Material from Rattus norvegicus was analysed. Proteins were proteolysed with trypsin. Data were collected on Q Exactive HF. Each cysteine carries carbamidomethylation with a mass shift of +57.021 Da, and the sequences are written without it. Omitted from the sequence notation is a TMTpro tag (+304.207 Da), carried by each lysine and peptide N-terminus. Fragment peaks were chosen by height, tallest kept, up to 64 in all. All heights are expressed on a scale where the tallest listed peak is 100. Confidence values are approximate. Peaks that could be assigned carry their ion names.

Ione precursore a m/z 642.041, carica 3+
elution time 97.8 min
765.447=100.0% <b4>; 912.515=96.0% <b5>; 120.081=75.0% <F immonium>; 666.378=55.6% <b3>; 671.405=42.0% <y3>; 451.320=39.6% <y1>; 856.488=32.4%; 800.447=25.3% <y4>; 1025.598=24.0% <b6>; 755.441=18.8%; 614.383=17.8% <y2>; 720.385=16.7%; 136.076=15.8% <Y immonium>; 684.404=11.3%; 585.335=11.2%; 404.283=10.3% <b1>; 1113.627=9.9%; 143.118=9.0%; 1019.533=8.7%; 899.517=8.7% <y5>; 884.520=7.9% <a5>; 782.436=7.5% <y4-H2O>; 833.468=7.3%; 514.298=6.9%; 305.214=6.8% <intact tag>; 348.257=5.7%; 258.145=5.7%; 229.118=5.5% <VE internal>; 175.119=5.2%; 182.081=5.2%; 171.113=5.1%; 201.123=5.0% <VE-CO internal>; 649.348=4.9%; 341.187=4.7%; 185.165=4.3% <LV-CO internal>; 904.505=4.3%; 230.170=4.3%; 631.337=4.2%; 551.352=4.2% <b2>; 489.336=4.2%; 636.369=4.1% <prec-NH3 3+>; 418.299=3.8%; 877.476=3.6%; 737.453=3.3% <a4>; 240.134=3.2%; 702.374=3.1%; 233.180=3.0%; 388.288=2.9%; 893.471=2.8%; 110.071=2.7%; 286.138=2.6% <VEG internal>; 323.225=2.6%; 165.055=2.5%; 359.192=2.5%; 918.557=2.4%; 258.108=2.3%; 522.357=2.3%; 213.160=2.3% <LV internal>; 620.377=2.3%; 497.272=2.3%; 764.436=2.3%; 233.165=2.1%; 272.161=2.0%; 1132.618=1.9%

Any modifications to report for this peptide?
None.

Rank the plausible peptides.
{"VFDVFLVEGYK": "almost certain"}

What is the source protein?
TBC1 domain family member 24 (Tbc1d24, A0A0G2K5B0), residues 228 to 238.

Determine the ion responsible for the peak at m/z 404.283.
The ion b1 gives the peak at m/z 404.283; it corresponds to the first residue (V), charge 1+.